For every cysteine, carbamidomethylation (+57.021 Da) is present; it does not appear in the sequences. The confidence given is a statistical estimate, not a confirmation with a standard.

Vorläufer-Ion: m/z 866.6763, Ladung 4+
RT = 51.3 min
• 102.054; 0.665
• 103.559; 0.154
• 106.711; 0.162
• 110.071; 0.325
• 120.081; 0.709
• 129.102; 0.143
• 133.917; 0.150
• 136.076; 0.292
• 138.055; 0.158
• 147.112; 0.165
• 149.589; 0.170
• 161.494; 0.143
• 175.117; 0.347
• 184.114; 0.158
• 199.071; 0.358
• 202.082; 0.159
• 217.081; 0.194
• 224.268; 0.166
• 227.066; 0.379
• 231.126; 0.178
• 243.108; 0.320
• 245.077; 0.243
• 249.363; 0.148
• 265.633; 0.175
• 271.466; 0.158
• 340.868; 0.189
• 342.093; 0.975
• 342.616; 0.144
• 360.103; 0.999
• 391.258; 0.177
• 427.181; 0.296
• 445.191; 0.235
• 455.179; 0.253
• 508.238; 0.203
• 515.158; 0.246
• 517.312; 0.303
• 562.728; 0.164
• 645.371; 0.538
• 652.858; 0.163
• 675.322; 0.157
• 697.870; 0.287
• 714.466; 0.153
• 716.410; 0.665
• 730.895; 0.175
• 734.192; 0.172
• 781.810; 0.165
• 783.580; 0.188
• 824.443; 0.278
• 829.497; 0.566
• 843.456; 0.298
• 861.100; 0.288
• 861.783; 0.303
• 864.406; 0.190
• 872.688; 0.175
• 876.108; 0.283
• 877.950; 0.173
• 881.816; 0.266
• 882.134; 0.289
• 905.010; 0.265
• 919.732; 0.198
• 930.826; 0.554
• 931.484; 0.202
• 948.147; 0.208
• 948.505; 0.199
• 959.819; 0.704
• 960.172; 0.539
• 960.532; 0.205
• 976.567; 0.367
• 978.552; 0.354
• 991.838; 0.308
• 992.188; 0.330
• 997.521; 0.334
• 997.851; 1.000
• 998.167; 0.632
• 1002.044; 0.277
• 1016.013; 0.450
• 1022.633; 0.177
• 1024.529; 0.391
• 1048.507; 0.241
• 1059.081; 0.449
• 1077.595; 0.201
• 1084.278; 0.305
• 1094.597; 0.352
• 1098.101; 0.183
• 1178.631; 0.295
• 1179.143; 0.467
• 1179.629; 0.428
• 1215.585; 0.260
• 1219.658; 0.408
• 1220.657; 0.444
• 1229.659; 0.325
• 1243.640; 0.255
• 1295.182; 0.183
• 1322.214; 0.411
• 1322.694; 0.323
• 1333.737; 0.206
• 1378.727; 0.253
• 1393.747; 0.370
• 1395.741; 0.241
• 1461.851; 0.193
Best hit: EDDLNSFNATDLKDLSSHQLNEFLAQTLQR via the M+1 peak (0.85); else anything else (0.15)
Calculated monoisotopic mass: 3461.6699 Da; Matched intensity: 35%; Backbone bonds with an ion: 13 of 29; Protein match: Leukotriene A-4 hydrolase (LTA4H, P09960); Measured neutral mass: 3462.676 Da (M+1 peak); Order not fixed by the main ion series: E1-D2, N5-N8, A9-T10, D11-H18, Q19-L20, N21-E22, T27-Q29
Assigned peaks: 102.054 is a1; 110.071 is immonium H; 120.081 is immonium F; 175.117 is y1; 217.081 is a2; 227.066 is b2-H2O; 245.077 is b2; 342.093 is b3-H2O; 360.103 is b3; 455.179 is b4-H2O; 517.312 is y4; 645.371 is y5; 716.410 is y6; 730.895 is y12²⁺; 829.497 is y7; 843.456 is y22³⁺; 877.950 is y15-NH3²⁺; 976.567 is y8; 997.521 is y26³⁺; 997.851 is y26³⁺ 13C; 1178.631 is y20²⁺; 1219.658 is y10; 1220.657 is y21-NH3²⁺

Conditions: The sample derives from Homo sapiens. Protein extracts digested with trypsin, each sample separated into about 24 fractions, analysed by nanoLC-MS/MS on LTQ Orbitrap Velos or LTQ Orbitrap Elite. The digestion used trypsin. Fragmentation method: HCD.